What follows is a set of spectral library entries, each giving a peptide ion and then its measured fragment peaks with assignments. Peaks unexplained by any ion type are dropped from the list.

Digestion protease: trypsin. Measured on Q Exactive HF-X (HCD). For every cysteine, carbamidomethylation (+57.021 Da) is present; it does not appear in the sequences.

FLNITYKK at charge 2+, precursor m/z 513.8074
120.083 100 imm. F
129.104 36 y1-H2O
130.088 9 y1-NH3
136.078 24 imm. Y
147.115 18 y1
233.168 48 a2
261.163 14 b2
275.213 7 y2
375.210 7 b3
438.278 5 y3
539.327 15 y4
652.415 8 y5
766.457 38 y6
879.552 8 y7
Confidence: strong, 90%

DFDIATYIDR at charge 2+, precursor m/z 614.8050
120.083 30 imm. F
136.078 5 imm. Y
175.121 31 y1
201.126 15 int DI-CO
229.121 5 int DI
235.111 100 a2
245.097 5 b2-H2O
263.107 47 b2
290.150 5 y2
360.124 5 b3-H2O
378.135 78 b3
403.236 7 y3
566.301 14 y4
667.350 41 y5
720.375 8 y6-H2O
738.388 95 y6
851.473 25 y7
948.491 4 y8-H2O
966.499 39 y8
Confidence: very strong, 99%

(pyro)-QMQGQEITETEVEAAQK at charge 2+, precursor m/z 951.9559
101.073 17 imm. Q
129.104 6 y1-H2O
130.088 6 y1-NH3
147.115 9 y1
186.090 16 int QG
243.083 10 b2
257.163 6 y2-H2O
258.111 14 int QE
258.147 10 y2-NH3
275.175 13 y2
297.124 18 int GQE-H2O
314.150 25 int QGQ
315.134 22 int GQE
343.146 5 a3
346.214 24 y3
371.144 79 b3
417.252 38 y4
428.166 34 b4
443.191 8 int QGQE
445.192 23 int MQGQ
546.296 32 y5
556.224 38 b5
645.367 17 y6
667.262 8 b6-H2O
668.244 10 b6-NH3
685.271 100 b6
774.413 17 y7
798.356 14 b7
857.453 9 y8-H2O
875.460 33 y8
899.407 6 b8
1004.501 24 y9
1087.538 7 y10-H2O
1105.553 97 y10
1200.628 6 y11-H2O
1218.637 40 y11
1329.678 6 y12-H2O
1347.683 30 y12
Confidence: very strong, 99%

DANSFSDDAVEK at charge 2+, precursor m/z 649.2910
120.083 14 imm. F
129.104 18 y1-H2O
130.088 8 y1-NH3
147.115 21 y1
159.079 65 a2
174.090 12 int NS-CO
184.074 6 int NS-H2O
186.091 10 int AN
187.074 60 b2
202.085 22 int NS
258.149 66 y2-H2O
276.159 28 y2
283.108 10 b3-H2O
301.119 26 b3
370.141 21 b4-H2O
375.229 14 y3
388.152 19 b4
389.137 10 int SDDA
446.267 16 y4
547.253 10 y10-H2O++
547.746 10 y10-NH3++
561.298 17 y5
676.324 22 y6
763.358 100 y7
910.428 55 y8
997.461 42 y9
1094.475 14 y10-NH3
1111.505 14 y10
Confidence: very strong, 99%

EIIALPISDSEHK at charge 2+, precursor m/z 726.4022
129.104 2 y1-H2O
147.115 2 y1
157.136 3 int IA-CO
185.131 10 int IA
215.142 24 a2
225.126 3 b2-H2O
227.179 2 int II
243.137 31 b2
266.165 3 y2-H2O
284.176 6 y2
298.217 5 int IIA
338.212 22 b3-H2O
356.223 23 b3
399.265 6 a4
409.251 17 b4-H2O
427.262 46 b4
456.732 10 y8++
500.253 7 y4
512.351 4 a5
513.274 3 y9++
540.346 6 b5
629.285 2 int PISDSE
702.317 7 y6
815.398 3 y7
894.446 7 y8-H2O
912.455 100 y8
1025.539 14 y9
1096.578 16 y10
1209.667 7 y11
Confidence: very strong, 99%

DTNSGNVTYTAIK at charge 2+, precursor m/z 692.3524
129.104 35 y1-H2O
130.088 21 y1-NH3
147.115 59 y1
174.090 13 int NS-CO
189.090 58 a2
199.074 41 b2-H2O
202.085 52 int NS
216.101 18 int TN
217.085 50 b2
259.107 10 int NSG
260.201 26 y2
313.119 28 b3-H2O
314.103 9 b3-NH3
331.129 62 b3
331.238 23 y3
358.178 12 int SGNV
400.152 26 b4-H2O
401.136 12 b4-NH3
418.163 43 b4
432.288 41 y4
572.203 8 b6-NH3
575.309 11 y11-H2O++
575.803 11 y11-NH3++
595.354 35 y5
683.347 11 prec-H2O++
688.293 10 b7
696.403 100 y6
795.472 50 y7
909.518 33 y8
966.538 77 y9
1053.575 51 y10
1150.599 12 y11-NH3
1167.615 28 y11
Confidence: very strong, 99%